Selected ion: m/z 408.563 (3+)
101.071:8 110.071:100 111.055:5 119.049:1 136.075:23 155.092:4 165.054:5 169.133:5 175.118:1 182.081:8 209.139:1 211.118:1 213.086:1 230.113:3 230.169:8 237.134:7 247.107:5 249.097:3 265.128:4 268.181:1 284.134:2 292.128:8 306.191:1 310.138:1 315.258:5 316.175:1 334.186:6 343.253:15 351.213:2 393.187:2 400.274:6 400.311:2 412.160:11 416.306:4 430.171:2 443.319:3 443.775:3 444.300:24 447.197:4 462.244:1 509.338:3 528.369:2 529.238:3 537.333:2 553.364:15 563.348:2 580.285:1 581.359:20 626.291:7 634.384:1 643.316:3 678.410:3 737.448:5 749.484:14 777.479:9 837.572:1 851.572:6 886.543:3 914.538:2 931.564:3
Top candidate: [+229.1629]-LTHPVHQY, confident
Mods: a TMT 6/10/11-plex tag on the N-terminus
Formula: C54[13C]4H87N14[15N]O14
Explained intensity: 76%
Backbone bonds with an ion: 7 of 7
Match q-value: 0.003
Protein's organism: Nematostella vectensis
Observed mass: 1222.667 Da
Peptide ends: one end was not made by the enzyme
Fragment ions:
* 182.081 = y1
* 310.138 = y2
* 447.197 = y3
* 643.316 = y5
* 343.253 = b1
* 444.300 = b2
* 581.359 = b3
* 678.410 = b4
* 777.479 = b5
* 914.538 = b6
* 292.128 = y2-H2O
* 430.171 = y3-NH3
* 529.238 = y4-NH3
* 626.291 = y5-NH3
* 563.348 = b3-H2O
* 315.258 = a1
* 416.306 = a2
* 553.364 = a3
* 749.484 = a5
* 886.543 = a6
* 209.139 = VH-CO internal
* 237.134 = VH internal
* 334.186 = HPV internal
* 462.244 = PVHQ internal
* 101.071 = Q immonium
* 110.071 = H immonium
* 136.075 = Y immonium
* 230.169 = cleaved tag

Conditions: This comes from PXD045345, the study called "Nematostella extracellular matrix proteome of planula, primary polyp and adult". The biological source of the sample is Nematostella vectensis. The proteins were cleaved with trypsin. Source instrument: Q Exactive.